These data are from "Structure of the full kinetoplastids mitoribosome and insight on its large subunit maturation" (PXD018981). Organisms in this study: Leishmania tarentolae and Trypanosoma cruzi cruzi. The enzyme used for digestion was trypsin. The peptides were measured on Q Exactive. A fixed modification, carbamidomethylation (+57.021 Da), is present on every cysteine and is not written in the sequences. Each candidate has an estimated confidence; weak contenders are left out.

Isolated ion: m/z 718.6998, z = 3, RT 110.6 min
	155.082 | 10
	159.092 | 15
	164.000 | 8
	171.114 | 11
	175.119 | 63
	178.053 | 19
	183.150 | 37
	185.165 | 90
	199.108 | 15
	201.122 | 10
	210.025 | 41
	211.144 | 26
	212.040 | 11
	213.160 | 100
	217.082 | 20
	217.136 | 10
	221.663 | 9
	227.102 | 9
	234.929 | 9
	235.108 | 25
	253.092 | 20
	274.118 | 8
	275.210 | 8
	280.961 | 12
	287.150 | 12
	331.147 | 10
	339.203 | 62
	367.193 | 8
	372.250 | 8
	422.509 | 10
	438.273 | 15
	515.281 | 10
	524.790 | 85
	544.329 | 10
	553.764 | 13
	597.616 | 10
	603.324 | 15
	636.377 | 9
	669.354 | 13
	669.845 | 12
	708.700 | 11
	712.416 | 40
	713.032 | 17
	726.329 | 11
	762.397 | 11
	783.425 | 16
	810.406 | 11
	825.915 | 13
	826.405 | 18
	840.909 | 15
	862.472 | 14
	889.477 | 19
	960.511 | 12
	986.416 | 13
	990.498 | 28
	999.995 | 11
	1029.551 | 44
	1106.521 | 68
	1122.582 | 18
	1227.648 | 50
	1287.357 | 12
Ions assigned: 175.119 y1+, 603.324 y4+, 524.790 y8++, 825.915 y15++, 235.108 b2+, 1106.521 b11+, 553.764 b11++, 840.909 b16++, 990.498 b18++, 889.477 y6-NH3+, 713.032 p-NH3+++, 159.092 immonium W
Peptide candidates:
#1 YALRGSSAANDAAFRELWR	probable, 90%
PTMs: none
Chemical formula: C95H144N30O28
Calculated monoisotopic mass: 2153.0766 Da
Bonds covered: 6 of 18
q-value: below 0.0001
From protein: Uncharacterized protein (LtaPh_1504100, A0A640KC04)
Location: 354-372
Observed mass: 2153.078 Da
Order not fixed by the main ion series: Y1-A2, L3-R4, G5-D11, A12-R15, L17-W18